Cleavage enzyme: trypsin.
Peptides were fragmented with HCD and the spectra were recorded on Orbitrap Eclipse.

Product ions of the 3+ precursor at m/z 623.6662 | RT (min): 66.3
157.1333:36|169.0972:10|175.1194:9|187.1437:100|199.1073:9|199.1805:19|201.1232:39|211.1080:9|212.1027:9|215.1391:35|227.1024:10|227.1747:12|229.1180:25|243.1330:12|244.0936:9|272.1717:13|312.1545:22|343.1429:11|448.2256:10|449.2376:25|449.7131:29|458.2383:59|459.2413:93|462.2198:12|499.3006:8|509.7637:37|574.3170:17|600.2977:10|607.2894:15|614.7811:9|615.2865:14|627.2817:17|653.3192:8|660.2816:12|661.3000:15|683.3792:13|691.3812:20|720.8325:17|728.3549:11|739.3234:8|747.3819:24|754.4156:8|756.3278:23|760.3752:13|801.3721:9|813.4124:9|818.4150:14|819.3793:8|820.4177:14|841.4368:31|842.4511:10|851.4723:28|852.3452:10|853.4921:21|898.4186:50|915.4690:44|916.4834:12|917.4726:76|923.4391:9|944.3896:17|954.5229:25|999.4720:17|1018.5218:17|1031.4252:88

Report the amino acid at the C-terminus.
Residue: arginine (R).

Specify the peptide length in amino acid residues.
17 residues.

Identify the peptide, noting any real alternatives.
ILQDKDGALPATM(ox)VQPR (99%)

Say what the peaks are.
y(8)(2+) at 458.24 | y(8) at 915.47 | b(8) at 841.44 | y(8)-CH4SO at 851.47 | y(8)-H2O(2+) at 449.24 | b(9) at 954.52 | y(6) at 747.38 | a(2) at 199.18 | y(7) at 818.42 | y(6)-CH4SO at 683.38 | y(2) at 272.17 | b(2) at 227.17 | internal-DGA at 244.09 | y(1) at 175.12 | y(4) at 499.30 | y(7)-CH4SO at 754.42
Likely interfering peptide: ALSDHHVYLEGTLLKPNMVTPGHAC(cam)TQK [z=5] - y(5) at 607.29 | b(6) at 661.30 | b(7) at 760.38 | y(8) at 898.42 | b(8) at 923.44 | y(9) at 999.47